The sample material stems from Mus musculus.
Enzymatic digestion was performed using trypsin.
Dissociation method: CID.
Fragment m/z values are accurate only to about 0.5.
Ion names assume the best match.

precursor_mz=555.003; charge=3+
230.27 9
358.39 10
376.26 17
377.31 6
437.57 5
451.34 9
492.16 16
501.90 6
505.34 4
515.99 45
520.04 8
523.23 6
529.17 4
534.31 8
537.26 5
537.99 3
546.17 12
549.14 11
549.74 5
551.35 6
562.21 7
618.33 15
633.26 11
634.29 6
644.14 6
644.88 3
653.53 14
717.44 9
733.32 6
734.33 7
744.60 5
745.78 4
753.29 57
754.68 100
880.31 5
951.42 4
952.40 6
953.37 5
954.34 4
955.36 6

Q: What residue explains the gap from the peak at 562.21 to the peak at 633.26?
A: The gap amounts to 71.05; the matching residue is alanine (A) at residue mass 71.04.

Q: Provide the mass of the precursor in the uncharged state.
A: 1661.987 Da [(m/z − 1.00728) × 3].

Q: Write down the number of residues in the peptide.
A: Its length is 7 residues.

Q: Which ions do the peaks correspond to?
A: 358.39 [b2^2 or b1]; 376.26 [y1]; 377.31 [y1 13C]; 451.34 [b3^2]; 515.99 [b4^2]; 549.14 [parent-H2O^3]; 551.35 [b5^2]; 562.21 [y2]; 633.26 [y3]; 653.53 [y6^2]

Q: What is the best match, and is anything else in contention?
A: [TMT6plex]-QK[TMT6plex]WEAWK[TMT6plex] 0.99